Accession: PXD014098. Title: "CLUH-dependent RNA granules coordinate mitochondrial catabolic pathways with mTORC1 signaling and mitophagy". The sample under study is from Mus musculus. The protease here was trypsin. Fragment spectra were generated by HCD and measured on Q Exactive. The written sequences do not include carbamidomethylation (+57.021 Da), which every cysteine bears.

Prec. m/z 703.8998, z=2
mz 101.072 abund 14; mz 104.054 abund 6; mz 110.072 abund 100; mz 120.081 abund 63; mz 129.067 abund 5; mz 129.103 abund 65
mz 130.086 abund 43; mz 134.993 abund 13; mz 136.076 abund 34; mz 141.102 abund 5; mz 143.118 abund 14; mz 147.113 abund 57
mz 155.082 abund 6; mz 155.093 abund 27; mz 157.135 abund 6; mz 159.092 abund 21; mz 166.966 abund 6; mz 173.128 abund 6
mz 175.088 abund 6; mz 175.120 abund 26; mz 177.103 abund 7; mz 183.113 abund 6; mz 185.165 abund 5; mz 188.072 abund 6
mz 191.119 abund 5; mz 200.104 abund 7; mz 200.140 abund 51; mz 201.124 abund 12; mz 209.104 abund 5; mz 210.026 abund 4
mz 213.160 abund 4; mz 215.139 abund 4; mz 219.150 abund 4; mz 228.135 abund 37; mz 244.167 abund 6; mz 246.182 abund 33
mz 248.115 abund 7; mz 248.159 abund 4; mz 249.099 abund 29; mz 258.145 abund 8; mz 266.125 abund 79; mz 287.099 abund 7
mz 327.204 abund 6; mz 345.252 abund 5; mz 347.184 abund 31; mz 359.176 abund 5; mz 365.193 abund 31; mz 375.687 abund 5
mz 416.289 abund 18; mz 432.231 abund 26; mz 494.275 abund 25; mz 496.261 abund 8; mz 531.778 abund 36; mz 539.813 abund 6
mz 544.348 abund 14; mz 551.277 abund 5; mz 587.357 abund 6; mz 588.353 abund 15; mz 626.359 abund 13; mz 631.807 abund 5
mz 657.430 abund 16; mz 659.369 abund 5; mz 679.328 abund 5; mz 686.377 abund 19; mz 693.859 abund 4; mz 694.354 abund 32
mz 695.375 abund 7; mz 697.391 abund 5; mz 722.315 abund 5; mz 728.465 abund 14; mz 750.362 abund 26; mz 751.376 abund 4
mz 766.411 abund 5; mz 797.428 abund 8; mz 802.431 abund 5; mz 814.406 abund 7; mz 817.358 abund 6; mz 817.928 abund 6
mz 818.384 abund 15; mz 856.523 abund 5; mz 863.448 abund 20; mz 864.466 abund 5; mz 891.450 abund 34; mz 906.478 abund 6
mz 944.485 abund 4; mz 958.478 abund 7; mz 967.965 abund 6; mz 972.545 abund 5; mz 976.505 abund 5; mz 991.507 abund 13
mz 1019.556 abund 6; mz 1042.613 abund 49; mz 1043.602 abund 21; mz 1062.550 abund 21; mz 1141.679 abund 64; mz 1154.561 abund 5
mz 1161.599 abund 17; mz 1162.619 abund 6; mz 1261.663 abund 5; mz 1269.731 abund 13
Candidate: HQVWQAIQAVVK (near certain)
PTMs: none; Elemental formula: C65H103N19O16; Calculated monoisotopic mass: 1405.7830 Da; Intensity explained: 61%; Bonds covered: 11 of 11; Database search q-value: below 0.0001; Species: Mus musculus; Precursor neutral mass: 1405.785 Da; Order not fixed by the main ion series: none
Interpreted peaks:
101.072: Imm-Q
110.072: Imm-H
129.103: y1-H2O
130.086: y1-NH3
147.113: y1
159.092: Imm-W
200.104: int(QA)
200.140: int(QV-CO)
228.135: int(QV)
246.182: y2
248.115: b2-H2O
249.099: b2-NH3
266.125: b2
345.252: y3
347.184: b3-H2O
365.193: b3
375.687: b6 2+
416.289: y4
432.231: b7 2+
496.261: b8 2+
531.778: b9 2+
544.348: y5
551.277: b4
657.430: y6
679.328: b5
695.375: parent-NH3 2+
728.465: y7
750.362: b6
856.523: y8
863.448: b7
991.507: b8
1042.613: y9
1062.550: b9
1141.679: y10
1161.599: b10
1269.731: y11